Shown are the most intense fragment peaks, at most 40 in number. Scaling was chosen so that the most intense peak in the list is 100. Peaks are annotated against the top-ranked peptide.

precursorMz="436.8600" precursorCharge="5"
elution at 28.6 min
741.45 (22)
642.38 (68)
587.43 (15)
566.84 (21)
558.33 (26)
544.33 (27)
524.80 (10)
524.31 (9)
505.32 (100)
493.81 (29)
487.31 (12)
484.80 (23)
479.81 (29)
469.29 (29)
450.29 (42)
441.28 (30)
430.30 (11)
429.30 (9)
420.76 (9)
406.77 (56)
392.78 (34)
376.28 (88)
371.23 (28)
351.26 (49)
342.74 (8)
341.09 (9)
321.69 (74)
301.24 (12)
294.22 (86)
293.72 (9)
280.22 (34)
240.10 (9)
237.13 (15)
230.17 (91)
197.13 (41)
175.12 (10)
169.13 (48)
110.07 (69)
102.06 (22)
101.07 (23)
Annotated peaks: 376.28 y1 +K(tmt), 505.32 y2 +E, 642.38 y3 +H, 321.69 y3^2, 741.45 y4 +V, 371.23 y4^2, 420.76 y5^2 +V, 469.29 y6^2 +P, 587.43 b1 +(tmt)-K(tmt), 294.22 b1^2, 342.74 b2^2 +P, 406.77 b3^2 +Q, 450.29 b4^2 +S, 493.81 b5^2 +S, 558.33 b6^2 +E, 487.31 y2-18, 524.31 y7-18^2, 524.80 y7-17^2, 441.28 b4-18^2, 484.80 b5-18^2, 169.13 int(PV-28), 197.13 int(PV), 237.13 int(VH), 101.07 immonium Q, 102.06 immonium E, 110.07 immonium H, 230.17 whole tag
Call: (tmt)-K(tmt)PQSSEQPVVHEK(tmt), probability 99%
Calculated mass: 2179.2570 Da
Explained intensity: 80%
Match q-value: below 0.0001
Source protein: Calpastatin (Cast, P51125)
Species: Mus musculus
Residues the ladder does not order: none

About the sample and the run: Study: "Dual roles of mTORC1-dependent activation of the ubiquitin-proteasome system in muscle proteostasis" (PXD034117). The sample was prepared from Mus musculus. Digestion protease: trypsin. Recorded on Q Exactive HF.